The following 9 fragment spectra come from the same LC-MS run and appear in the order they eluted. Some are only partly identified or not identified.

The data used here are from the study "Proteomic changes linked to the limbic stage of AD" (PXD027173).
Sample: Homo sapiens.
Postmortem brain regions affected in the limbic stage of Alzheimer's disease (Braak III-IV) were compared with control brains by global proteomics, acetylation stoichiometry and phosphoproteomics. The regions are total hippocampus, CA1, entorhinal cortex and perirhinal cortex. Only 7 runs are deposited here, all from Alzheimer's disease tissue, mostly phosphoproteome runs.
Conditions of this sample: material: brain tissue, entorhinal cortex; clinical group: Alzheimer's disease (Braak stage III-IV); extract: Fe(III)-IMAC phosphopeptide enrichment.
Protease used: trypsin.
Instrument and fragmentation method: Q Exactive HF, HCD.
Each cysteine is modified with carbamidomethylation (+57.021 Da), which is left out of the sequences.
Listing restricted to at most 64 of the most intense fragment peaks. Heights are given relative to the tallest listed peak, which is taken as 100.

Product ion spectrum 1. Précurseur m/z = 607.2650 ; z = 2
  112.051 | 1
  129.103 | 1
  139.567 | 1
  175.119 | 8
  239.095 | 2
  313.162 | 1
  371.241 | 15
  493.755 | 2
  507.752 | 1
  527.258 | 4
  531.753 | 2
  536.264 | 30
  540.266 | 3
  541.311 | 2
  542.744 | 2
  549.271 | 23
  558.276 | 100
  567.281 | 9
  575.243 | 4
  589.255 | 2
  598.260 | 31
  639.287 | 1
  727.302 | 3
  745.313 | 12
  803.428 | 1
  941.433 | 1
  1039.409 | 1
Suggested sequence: ESSRDTS[+79.9663]PVR (0.85); none of these (0.15)
Precursor error: +1.5 ppm
Backbone bonds with an ion: 4 of 9
Organism: Homo sapiens
Neutral mass: 1212.515 Da
Peak labels:
  175.119 y(1)
  371.241 y(3)
  493.755 y(9)-H3PO4^2
  541.311 y(5)-H3PO4
  542.744 y(9)^2
  558.276 prec-H3PO4^2
  575.243 b(5)
  598.260 prec-H2O^2
  639.287 y(5)
  745.313 b(7)-H3PO4
  941.433 b(9)-H3PO4
  1039.409 b(9)

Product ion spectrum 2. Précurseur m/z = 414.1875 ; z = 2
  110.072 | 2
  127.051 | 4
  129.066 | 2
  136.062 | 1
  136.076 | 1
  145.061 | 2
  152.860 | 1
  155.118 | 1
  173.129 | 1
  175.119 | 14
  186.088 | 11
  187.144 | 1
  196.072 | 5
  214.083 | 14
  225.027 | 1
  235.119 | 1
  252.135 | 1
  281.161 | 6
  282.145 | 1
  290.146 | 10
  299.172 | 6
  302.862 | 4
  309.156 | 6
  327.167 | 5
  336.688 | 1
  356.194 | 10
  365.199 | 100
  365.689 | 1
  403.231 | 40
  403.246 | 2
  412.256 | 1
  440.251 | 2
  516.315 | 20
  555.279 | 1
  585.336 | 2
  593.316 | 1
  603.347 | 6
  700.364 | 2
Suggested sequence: GS[+79.9663]SLLDR (0.95)
Precursor error: +2.2 ppm
Backbone bonds with an ion: 5 of 6
Neutral mass: 826.360 Da
Peak labels:
  127.051 b(2)-H3PO4
  175.119 y(1)
  214.083 b(3)-H3PO4
  225.027 b(2)
  290.146 y(2)
  327.167 b(4)-H3PO4
  336.688 y(6)-H3PO4^2
  365.199 prec-H3PO4^2
  403.231 y(3)
  440.251 b(5)-H3PO4
  516.315 y(4)
  555.279 b(6)-H3PO4
  585.336 y(5)-H2O
  603.347 y(5)

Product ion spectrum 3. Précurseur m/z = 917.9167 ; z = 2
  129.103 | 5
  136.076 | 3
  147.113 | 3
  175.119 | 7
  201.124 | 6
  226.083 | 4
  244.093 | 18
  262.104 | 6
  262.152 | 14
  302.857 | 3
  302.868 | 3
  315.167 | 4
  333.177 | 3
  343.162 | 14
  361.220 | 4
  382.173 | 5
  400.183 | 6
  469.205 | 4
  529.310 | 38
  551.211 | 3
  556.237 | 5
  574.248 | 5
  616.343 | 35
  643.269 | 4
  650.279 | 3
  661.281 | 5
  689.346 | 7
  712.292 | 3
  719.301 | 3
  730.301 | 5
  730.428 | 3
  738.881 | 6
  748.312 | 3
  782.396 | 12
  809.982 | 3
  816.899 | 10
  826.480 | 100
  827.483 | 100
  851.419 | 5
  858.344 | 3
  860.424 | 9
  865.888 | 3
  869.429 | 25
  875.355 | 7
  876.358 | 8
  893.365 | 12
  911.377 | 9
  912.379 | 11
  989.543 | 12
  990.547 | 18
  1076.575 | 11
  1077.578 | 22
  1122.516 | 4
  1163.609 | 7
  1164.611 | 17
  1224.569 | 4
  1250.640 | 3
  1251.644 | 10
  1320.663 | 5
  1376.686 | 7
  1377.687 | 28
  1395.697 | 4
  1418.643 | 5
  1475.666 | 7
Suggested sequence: SSSVGS[+79.9663]SSSYPISPAVSR (0.85); SSSVGSS[+79.9663]SSYPISPAVSR (0.05)
The doubt is over which residue is modified.
Precursor error: +2.3 ppm
Backbone bonds with an ion: 11 of 17
Organism: Homo sapiens
Neutral mass: 1833.819 Da
Peak labels, assuming the first:
  136.076 immonium Y
  175.119 y(1)
  201.124 int. IS
  244.093 b(3)-H2O
  262.104 b(3)
  262.152 y(2)
  343.162 b(4)-H2O
  361.220 y(3)
  400.183 b(5)-H2O
  529.310 y(5)
  574.248 b(7)-H3PO4
  616.343 y(6)
  661.281 b(8)-H3PO4
  748.312 b(9)-H3PO4
  826.480 y(8)
  827.483 y(8) isotope
  865.888 y(17)-NH3^2
  911.377 b(10)-H3PO4
  989.543 y(9)
  1076.575 y(10)
  1163.609 y(11)
  1250.640 y(12)
  1376.686 y(14)-H3PO4

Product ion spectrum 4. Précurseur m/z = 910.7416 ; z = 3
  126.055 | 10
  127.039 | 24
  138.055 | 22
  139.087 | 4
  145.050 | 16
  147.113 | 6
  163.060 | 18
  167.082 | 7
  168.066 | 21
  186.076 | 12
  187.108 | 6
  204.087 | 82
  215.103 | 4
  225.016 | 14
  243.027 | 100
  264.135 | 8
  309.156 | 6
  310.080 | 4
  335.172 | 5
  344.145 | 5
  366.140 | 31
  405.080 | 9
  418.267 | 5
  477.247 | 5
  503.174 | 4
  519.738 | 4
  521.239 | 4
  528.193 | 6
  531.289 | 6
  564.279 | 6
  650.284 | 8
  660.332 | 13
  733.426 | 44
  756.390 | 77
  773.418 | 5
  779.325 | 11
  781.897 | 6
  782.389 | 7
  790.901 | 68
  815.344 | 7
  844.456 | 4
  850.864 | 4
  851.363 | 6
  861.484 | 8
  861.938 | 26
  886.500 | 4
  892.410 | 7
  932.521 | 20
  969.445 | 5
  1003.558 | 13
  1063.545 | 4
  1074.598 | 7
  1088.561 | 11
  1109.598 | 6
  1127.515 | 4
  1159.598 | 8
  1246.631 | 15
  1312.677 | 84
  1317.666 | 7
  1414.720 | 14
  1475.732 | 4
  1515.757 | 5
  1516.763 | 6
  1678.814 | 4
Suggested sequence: VVHASGDAS[+79.9663]YSAGDSGDAAAQPAFTGIK (0.45); VVHAS[+79.9663]GDASYSAGDSGDAAAQPAFTGIK (0.30); VVHASGDASYS[+79.9663]AGDSGDAAAQPAFTGIK (0.15)
The doubt is over which residue is modified.
Organism: Homo sapiens
Neutral mass: 2729.203 Da
Peak labels, assuming the first:
  147.113 y(1)
  418.267 y(4)
  650.284 b(14)-H3PO4^2
  733.426 y(7)
  815.344 b(18)-H3PO4^2
  844.456 y(8)-NH3
  850.864 b(19)-H3PO4^2
  851.363 b(19)-H3PO4^2 isotope
  861.484 y(8)
  932.521 y(9)
  969.445 b(10)-H3PO4
  1003.558 y(10)
  1074.598 y(11)
  1127.515 b(12)-H3PO4

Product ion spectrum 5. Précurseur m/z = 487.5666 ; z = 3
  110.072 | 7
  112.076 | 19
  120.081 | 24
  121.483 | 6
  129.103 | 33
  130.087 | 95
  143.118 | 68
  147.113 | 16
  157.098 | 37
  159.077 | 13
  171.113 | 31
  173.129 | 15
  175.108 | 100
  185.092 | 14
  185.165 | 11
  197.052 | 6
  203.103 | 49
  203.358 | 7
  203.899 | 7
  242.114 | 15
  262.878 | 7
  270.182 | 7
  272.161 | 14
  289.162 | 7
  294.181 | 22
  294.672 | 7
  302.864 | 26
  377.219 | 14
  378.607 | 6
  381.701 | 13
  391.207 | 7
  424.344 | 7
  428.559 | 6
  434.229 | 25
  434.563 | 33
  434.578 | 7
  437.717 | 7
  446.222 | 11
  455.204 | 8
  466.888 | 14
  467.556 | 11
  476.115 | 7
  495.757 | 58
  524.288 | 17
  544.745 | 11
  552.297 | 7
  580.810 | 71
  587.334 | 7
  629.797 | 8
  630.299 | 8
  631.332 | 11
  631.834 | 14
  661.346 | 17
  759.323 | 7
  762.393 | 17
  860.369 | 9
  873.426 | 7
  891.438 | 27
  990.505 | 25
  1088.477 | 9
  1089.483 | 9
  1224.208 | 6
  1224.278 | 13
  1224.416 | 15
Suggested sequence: TTGIVETHFT[+79.9663]FK (0.99)
Precursor error: +2.1 ppm
Backbone bonds with an ion: 6 of 11
Neutral mass: 1459.678 Da
Peak labels:
  110.072 immonium H
  120.081 immonium F
  129.103 y(1)-H2O
  130.087 y(1)-NH3
  143.118 int. GI-CO
  147.113 y(1)
  159.077 int. TG
  171.113 int. GI
  175.108 a(2)
  185.092 b(2)-H2O
  203.103 b(2)
  242.114 b(3)-H2O
  270.182 int. GIV
  272.161 int. TGI
  294.181 y(2)
  377.219 y(3)-H3PO4
  381.701 y(6)-H3PO4^2
  446.222 y(7)-H3PO4^2
  495.757 y(8)-H3PO4^2
  524.288 y(4)-H3PO4
  544.745 y(8)^2
  552.297 y(9)-H3PO4^2
  580.810 y(10)-H3PO4^2
  629.797 y(10)^2
  630.299 y(10)^2 isotope
  631.332 y(11)-H3PO4^2
  631.834 y(11)-H3PO4^2 isotope
  661.346 y(5)-H3PO4
  759.323 y(5)
  762.393 y(6)-H3PO4
  860.369 y(6)
  891.438 y(7)-H3PO4
  990.505 y(8)-H3PO4
  1088.477 y(8)
  1089.483 y(8) isotope

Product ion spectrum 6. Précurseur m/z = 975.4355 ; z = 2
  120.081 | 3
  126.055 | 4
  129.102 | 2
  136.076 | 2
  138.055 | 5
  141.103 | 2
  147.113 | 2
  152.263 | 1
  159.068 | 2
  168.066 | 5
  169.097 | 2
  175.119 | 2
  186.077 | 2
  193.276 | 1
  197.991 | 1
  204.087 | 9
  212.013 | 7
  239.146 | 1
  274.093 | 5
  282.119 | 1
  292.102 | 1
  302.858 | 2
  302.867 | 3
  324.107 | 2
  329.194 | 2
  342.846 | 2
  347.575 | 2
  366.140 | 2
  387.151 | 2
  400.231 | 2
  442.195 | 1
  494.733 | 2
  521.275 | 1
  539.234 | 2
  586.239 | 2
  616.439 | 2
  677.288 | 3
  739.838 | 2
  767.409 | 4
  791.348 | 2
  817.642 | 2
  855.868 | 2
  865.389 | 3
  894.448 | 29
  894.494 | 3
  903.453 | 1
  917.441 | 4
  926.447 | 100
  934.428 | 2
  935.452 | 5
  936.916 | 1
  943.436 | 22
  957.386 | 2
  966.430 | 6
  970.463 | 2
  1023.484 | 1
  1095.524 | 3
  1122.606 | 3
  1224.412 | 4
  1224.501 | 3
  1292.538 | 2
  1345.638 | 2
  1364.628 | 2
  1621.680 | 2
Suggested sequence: RS[+79.9663]YVSSGEMM[+15.9949]VGGLAPGR (0.40); RS[+79.9663]YVSSGEM[+15.9949]MVGGLAPGR (0.40); RSY[+79.9663]VSSGEM[+15.9949]MVGGLAPGR (0.10)
The doubt is over which residue is modified.
Organism: Homo sapiens
Neutral mass: 1948.856 Da
Peak labels, assuming the first:
  136.076 immonium Y
  175.119 y(1)
  324.107 b(2)
  329.194 y(3)
  400.231 y(4)
  586.239 b(4)
  926.447 prec-H3PO4^2
  943.436 prec-CH4SO^2
  966.430 prec-H2O^2
  1364.628 y(14)
  1621.680 b(15)

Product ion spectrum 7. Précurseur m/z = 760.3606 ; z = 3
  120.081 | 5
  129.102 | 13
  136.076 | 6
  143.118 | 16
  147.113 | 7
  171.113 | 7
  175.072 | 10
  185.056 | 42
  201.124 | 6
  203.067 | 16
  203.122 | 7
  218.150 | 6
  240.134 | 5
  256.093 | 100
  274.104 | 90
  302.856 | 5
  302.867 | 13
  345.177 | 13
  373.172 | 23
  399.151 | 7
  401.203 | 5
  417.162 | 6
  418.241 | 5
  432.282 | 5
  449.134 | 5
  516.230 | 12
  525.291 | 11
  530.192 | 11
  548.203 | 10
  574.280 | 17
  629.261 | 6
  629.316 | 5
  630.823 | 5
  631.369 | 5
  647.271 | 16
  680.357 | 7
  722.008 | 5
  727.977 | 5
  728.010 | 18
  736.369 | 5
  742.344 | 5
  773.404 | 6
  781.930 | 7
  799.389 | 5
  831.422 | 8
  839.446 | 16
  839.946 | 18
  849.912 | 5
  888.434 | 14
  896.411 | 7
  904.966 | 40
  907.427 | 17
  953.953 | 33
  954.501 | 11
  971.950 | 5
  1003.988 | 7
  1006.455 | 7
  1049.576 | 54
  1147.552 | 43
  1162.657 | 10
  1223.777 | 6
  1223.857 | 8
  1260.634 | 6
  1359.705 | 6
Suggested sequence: DSAVMDDSVVIPSHQVS[+79.9663]TLAK (0.80); DSAVMDDSVVIPS[+79.9663]HQVSTLAK (0.15)
The doubt is over which residue is modified.
Organism: Homo sapiens
Neutral mass: 2278.060 Da
Peak labels, assuming the first:
  129.102 y(1)-H2O
  143.118 int. AV-CO
  147.113 y(1)
  171.113 int. AV
  175.072 a(2)
  185.056 b(2)-H2O
  201.124 y(2)-NH3
  203.067 b(2)
  218.150 y(2)
  256.093 b(3)-H2O
  274.104 b(3)
  345.177 a(4)
  373.172 b(4)
  401.203 int. DSVV
  417.162 int. DDSV
  432.282 y(4)
  449.134 int. MDDS
  525.291 y(10)-H3PO4^2
  574.280 y(10)^2
  630.823 y(11)^2
  631.369 y(12)-H3PO4^2
  680.357 y(12)^2
  773.404 y(14)^2
  781.930 y(15)-H3PO4^2
  839.446 y(16)-H3PO4^2
  839.946 y(16)-H3PO4^2 isotope
  888.434 y(16)^2
  904.966 y(17)-H3PO4^2
  953.953 y(17)^2
  954.501 y(18)-H3PO4^2
  1049.576 y(10)-H3PO4
  1147.552 y(10)
  1162.657 y(11)-H3PO4
  1260.634 y(11)
  1359.705 y(12)

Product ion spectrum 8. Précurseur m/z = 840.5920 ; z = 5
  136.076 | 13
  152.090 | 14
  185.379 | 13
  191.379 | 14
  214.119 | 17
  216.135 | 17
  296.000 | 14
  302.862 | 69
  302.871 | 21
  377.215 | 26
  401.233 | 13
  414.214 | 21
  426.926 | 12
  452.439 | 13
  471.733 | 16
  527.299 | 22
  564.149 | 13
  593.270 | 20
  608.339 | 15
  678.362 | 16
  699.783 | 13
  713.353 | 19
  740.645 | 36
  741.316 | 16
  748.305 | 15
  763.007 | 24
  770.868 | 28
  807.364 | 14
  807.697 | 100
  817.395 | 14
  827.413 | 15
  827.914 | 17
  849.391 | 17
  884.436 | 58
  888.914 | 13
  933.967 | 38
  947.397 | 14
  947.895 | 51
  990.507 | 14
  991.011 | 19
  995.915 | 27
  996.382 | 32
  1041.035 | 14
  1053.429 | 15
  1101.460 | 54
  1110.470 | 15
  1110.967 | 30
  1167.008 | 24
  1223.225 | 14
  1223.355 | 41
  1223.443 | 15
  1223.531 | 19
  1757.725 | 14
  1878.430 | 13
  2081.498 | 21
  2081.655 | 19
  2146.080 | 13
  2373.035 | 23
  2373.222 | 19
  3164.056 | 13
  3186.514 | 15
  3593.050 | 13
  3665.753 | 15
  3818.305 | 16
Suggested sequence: SKS[+79.9663]PLPPEEEAKDEEEDQTLVNLDTYTSDLHFQVSK (0.50); S[+79.9663]KSPLPPEEEAKDEEEDQTLVNLDTYTSDLHFQVSK (0.35)
The doubt is over which residue is modified.
Organism: Homo sapiens
Neutral mass: 4197.924 Da
Peak labels, assuming the first:
  136.076 immonium Y
  216.135 b(2)
  593.270 b(5)
  608.339 y(5)
  713.353 y(12)^2
  740.645 b(19)^3
  770.868 y(13)^2
  827.413 y(14)^2
  827.914 y(14)^2 isotope
  849.391 b(22)^3
  884.436 y(15)^2
  933.967 y(16)^2
  990.507 y(17)^2
  991.011 y(17)^2 isotope
  995.915 b(17)^2
  1041.035 y(18)^2
  1101.460 b(19)-H2O^2
  1110.470 b(19)^2
  1110.967 b(19)^2 isotope
  1167.008 b(20)^2

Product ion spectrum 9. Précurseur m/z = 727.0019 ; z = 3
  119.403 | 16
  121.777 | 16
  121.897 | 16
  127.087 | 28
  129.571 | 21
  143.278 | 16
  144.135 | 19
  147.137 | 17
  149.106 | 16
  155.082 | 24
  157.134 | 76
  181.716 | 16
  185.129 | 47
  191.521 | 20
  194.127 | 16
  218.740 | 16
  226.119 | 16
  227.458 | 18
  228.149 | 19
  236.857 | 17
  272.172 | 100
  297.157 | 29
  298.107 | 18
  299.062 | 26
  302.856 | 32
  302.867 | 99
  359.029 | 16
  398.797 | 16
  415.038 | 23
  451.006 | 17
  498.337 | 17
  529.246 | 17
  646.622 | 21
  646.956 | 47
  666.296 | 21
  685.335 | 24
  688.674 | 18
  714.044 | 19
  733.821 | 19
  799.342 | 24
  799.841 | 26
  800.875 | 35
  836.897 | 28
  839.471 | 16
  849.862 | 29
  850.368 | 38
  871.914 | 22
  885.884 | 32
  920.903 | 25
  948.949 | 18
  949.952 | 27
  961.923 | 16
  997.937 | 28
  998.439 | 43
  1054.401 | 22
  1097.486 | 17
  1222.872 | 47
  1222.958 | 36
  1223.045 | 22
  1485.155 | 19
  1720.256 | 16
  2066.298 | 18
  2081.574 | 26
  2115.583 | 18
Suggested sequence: ALGPAATMAVELHYEEGS[+79.9663]PR (0.90)
Precursor error: +1.0 ppm
Backbone bonds with an ion: 8 of 19
Organism: Homo sapiens
Neutral mass: 2177.984 Da
Peak labels:
  157.134 a(2)
  185.129 b(2)
  226.119 int. GPA
  272.172 y(2)
  297.157 int. GPAA
  646.622 y(17)^3
  646.956 y(17)^3 isotope
  733.821 y(12)^2
  799.342 y(13)^2
  799.841 y(13)^2 isotope
  800.875 y(14)-H3PO4^2
  849.862 y(14)^2
  850.368 y(14)^2 isotope
  871.914 y(16)-H3PO4^2
  920.903 y(16)^2
  948.949 y(18)-H3PO4^2
  997.937 y(18)^2
  998.439 y(18)^2 isotope
  1054.401 y(8)